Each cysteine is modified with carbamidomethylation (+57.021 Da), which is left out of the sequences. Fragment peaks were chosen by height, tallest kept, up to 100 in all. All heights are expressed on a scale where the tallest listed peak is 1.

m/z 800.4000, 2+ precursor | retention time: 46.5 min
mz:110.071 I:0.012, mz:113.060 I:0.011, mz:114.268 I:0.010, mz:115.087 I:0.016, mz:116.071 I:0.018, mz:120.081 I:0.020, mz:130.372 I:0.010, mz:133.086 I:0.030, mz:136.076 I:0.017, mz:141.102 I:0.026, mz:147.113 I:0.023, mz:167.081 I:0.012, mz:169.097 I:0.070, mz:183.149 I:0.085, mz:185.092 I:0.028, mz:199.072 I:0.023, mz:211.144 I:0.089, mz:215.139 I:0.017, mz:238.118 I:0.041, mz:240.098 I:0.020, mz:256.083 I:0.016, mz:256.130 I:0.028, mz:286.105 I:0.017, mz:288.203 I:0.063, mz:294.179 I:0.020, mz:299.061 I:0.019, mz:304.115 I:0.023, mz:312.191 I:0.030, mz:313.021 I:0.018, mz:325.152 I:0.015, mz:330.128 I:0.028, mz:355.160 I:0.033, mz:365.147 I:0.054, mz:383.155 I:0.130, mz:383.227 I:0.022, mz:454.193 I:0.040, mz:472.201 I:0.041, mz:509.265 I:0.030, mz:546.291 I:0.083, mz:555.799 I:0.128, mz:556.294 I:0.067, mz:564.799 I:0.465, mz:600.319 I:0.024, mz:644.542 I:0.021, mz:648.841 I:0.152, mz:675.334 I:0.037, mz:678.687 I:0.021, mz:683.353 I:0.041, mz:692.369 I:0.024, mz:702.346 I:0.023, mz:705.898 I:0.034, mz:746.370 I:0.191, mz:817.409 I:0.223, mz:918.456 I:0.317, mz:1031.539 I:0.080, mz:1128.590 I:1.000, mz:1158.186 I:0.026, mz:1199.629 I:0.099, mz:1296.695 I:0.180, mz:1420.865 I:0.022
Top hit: Q(+0.98)SSPAPLTAAEEELR (confidence 99%)
Formula: C67H110N18O27; Calculated mass: 1598.7788 Da; Error: +4.2 ppm; Intensity explained: 88%; Bond coverage: 11 of 14; Neutral mass: 1598.785 Da; Order not shown by the fragments: Q1-S2, L14-R15
Annotation: 141.102 = internal-PA-CO, 167.081 = internal-SP-H2O, 169.097 = internal-PA, 183.149 = internal-PL-CO, 185.092 = internal-SP, 199.072 = b2-H2O+, 211.144 = internal-PL, 215.139 = internal-LT, 238.118 = internal-SPA-H2O, 256.130 = internal-SPA, 286.105 = b3-H2O+, 288.203 = y2+, 294.179 = internal-PLT-H2O, 304.115 = b3+, 312.191 = internal-PLT, 330.128 = internal-AEE, 383.155 = b4-H2O+, 383.227 = internal-APLT, 454.193 = b5-H2O+, 472.201 = b5+, 546.291 = y4+, 555.799 = y10-H2O++, 556.294 = y10-NH3++, 564.799 = y10++, 600.319 = y11++, 648.841 = y12++, 675.334 = y5+, 683.353 = y13-H2O++, 692.369 = y13++, 746.370 = y6+, 817.409 = y7+, 918.456 = y8+, 1031.539 = y9+, 1128.590 = y10+, 1199.629 = y11+, 1296.695 = y12+

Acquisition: Biological source: Homo sapiens. The peptide ions were fragmented by HCD.